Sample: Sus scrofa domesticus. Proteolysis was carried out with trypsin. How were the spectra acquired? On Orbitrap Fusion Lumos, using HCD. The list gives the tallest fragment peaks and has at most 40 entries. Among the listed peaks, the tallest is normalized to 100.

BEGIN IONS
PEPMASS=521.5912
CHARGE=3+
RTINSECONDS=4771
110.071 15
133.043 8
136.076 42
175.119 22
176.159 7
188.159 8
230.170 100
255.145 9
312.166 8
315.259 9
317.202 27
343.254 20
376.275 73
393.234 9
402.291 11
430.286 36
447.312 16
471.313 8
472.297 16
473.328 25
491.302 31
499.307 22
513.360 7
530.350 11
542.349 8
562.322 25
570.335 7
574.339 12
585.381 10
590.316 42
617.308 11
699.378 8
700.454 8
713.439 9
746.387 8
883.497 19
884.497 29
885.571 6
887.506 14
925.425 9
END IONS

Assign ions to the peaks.
376.275 = y1+ +K[TMT6plex], 491.302 = y2+ +D, 317.202 = b1+ +[TMT6plex]-S, 430.286 = b2+ +L, 590.316 = b3+ +C[Carbamidomethyl], 925.425 = b6+ +YGD, 574.339 = y3-CH4SO+, 746.387 = y5-CH4SO+, 402.291 = a2+, 562.322 = a3+, 133.043 = immonium C(cam), 136.076 = immonium Y, 230.170 = whole tag

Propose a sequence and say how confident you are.
[TMT6plex]-SLC[Carbamidomethyl]YGDM[Oxidation]DK[TMT6plex] (confidence 99%)

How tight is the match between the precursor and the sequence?
Theoretical m/z 521.5913; mass error -0.3 ppm.

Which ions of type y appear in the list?
y1 and y2.